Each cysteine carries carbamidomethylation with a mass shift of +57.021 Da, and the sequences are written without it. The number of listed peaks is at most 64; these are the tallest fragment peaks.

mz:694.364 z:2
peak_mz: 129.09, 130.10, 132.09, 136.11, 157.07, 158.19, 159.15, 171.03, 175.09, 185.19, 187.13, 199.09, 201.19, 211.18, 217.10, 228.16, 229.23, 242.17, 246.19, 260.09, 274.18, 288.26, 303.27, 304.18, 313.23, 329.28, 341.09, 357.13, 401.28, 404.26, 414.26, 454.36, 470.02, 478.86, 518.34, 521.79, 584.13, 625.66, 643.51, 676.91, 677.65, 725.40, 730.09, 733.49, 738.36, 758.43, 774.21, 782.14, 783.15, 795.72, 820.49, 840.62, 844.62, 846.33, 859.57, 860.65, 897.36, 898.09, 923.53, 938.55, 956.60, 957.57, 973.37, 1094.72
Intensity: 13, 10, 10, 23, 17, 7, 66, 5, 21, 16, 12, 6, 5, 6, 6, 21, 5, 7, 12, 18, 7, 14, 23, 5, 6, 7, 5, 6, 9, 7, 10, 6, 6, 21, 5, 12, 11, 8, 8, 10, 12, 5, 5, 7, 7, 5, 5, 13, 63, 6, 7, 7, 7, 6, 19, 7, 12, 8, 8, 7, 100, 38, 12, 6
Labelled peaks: 175.09 = y1 +R, 288.26 = y2 +L, 401.28 = y3 +L, 643.51 = y5 +LE, 758.43 = y6 +D, 859.57 = y7 +T, 956.60 = y8 +P, 478.86 = y8²⁺, 246.19 = b3 +ASS, 157.07 = y1-H2O, 938.55 = y8-H2O, 228.16 = b3-H2O, 414.26 = b4-H2O, 404.26 = a4, 860.65 = y7+i, 957.57 = y8+i
Proposed sequence: ASSWPTDLELLR (0.99)
Share of listed intensity explained: 38%
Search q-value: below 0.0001
From protein: 23s ribosomal RNA methyltransferase (MSMEG_5687, A0R432)
Protein positions: 184-195
Measured neutral mass: 1386.713 Da
Residues whose order the peaks leave open: A1-S3, L8-E9

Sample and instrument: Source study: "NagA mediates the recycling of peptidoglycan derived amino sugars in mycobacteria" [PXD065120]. This one is from Mycolicibacterium smegmatis. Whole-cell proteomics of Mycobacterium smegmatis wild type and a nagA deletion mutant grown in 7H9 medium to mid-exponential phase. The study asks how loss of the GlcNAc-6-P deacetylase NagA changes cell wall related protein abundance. The sample: material: whole cells; medium: Middlebrook 7H9; time: mid-exponential phase (OD600 0.8); genotype: wild type. Digested with trypsin. The mass spectrometer was Orbitrap Fusion. Fragment masses are of low resolution, good to about 0.5 m/z.